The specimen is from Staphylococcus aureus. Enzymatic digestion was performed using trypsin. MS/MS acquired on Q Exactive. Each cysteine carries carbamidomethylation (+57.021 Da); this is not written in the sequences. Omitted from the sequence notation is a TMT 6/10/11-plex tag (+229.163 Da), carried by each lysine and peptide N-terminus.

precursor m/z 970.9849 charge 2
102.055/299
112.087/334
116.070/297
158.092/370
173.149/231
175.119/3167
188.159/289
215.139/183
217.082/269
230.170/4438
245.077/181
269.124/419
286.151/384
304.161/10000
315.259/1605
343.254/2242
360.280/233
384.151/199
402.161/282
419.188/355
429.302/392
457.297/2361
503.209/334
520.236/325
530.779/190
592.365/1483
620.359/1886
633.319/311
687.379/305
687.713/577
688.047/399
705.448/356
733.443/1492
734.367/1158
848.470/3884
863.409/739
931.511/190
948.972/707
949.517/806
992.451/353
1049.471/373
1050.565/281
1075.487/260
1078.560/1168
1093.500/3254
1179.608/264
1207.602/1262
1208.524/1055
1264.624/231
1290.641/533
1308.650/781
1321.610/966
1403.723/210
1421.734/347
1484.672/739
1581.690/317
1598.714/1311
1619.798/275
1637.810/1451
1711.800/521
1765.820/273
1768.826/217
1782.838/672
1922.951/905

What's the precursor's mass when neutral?
Using (m/z − 1.00728) × 2, the mass is 1939.955 Da.

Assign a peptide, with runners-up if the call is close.
LNYLDTEETLTDER
Probability: 99%

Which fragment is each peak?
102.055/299 imm. E
112.087/334 imm. R-NH3
116.070/297 unassigned
158.092/370 y1-NH3
173.149/231 unassigned
175.119/3167 y1
188.159/289 unassigned
215.139/183 internal TL
217.082/269 internal DT
230.170/4438 intact tag
245.077/181 internal DE
269.124/419 unassigned
286.151/384 y2-H2O
304.161/10000 y2
315.259/1605 a1
343.254/2242 b1
360.280/233 unassigned
384.151/199 unassigned
402.161/282 y3-NH3
419.188/355 y3
429.302/392 a2
457.297/2361 b2
503.209/334 y4-NH3
520.236/325 y4
530.779/190 unassigned
592.365/1483 a3
620.359/1886 b3
633.319/311 y5
687.379/305 unassigned
687.713/577 unassigned
688.047/399 unassigned
705.448/356 a4
733.443/1492 b4
734.367/1158 y6
848.470/3884 b5
863.409/739 y7
931.511/190 b6-H2O
948.972/707 unassigned
949.517/806 b6
992.451/353 y8
1049.471/373 unassigned
1050.565/281 a7
1075.487/260 y9-H2O
1078.560/1168 b7
1093.500/3254 y9
1179.608/264 a8
1207.602/1262 b8
1208.524/1055 y10
1264.624/231 unassigned
1290.641/533 b9-H2O
1308.650/781 b9
1321.610/966 y11
1403.723/210 b10-H2O
1421.734/347 b10
1484.672/739 y12
1581.690/317 y13-NH3
1598.714/1311 y13
1619.798/275 b12-H2O
1637.810/1451 b12
1711.800/521 unassigned
1765.820/273 unassigned
1768.826/217 unassigned
1782.838/672 unassigned
1922.951/905 unassigned

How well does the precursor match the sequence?
The deviation from the calculated m/z of 970.9862 is -1.3 ppm.